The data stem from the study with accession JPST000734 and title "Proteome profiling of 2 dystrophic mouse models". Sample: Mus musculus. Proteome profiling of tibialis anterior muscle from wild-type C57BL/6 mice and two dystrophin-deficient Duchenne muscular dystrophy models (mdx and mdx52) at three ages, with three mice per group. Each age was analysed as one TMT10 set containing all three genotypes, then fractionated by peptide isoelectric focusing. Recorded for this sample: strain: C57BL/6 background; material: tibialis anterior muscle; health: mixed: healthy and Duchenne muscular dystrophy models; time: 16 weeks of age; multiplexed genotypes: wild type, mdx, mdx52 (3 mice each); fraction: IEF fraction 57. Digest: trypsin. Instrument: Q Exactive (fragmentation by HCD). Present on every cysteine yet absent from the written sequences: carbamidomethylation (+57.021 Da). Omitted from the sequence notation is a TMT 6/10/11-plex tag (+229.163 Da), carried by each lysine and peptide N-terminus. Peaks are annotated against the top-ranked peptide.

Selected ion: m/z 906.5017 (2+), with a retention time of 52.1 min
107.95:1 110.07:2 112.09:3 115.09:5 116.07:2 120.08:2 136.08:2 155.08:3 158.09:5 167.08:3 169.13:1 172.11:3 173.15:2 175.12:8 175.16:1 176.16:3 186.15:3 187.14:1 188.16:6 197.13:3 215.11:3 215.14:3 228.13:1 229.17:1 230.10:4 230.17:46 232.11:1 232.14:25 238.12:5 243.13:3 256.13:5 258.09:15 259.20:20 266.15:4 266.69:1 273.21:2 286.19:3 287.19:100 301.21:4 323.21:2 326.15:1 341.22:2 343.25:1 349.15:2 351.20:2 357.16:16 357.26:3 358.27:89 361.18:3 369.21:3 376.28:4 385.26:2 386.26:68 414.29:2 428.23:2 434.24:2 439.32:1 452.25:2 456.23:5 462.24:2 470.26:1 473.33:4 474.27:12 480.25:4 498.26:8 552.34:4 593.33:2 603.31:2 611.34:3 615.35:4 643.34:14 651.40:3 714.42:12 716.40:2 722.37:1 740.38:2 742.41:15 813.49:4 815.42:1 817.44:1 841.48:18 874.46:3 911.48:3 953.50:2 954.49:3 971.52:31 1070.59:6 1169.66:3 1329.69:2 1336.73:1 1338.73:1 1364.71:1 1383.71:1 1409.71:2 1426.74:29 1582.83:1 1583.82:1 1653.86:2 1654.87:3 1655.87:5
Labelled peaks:
y1	175.12
y2	232.14
y3	361.18
y4	474.27
y5	603.31
y6	716.40
y7	817.44
y8	874.46
y9	971.52
y10	1070.59
y11	1169.66
y12	1329.69
y13	1426.74
b1	287.19
b2	386.26
b4	643.34
b5	742.41
b6	841.48
b11	1338.73
y1-NH3	158.09
y2-NH3	215.11
y9-H2O	953.50
y9-NH3	954.49
y13-NH3	1409.71
a1	259.20
a2	358.27
a4	615.35
a5	714.42
a6	813.49
internal PG	155.08
internal VP-CO	169.13
internal TL-CO	187.14
internal VP	197.13
internal TL	215.14
internal PC-CO	230.10
internal PGT-H2O	238.12
internal LE	243.13
internal PGT	256.13
internal PC	258.09
internal VPC	357.16
internal PGTL	369.21
internal VPCV	456.23
internal PGTLE	498.26
internal PGTLEI	611.34
Imm-R-NH3	112.09
intact tag	230.17
Suggested sequence: GVPCVVPGTLEIEGR
ID confidence: near certain, 99%
Runners-up: none
Modified residues: only the fixed ones; Molecular formula: C76[13C]4H135N20[15N]O24S; Theoretical neutral mass: 1810.9814 Da; Bonds covered: 14 of 14; Protein match: Nebulin-related-anchoring protein (Nrap, Q80XB4); Location: 1175-1189; Organism: Mus musculus; Precursor neutral mass: 1810.989 Da; Order not fixed by the main ion series: none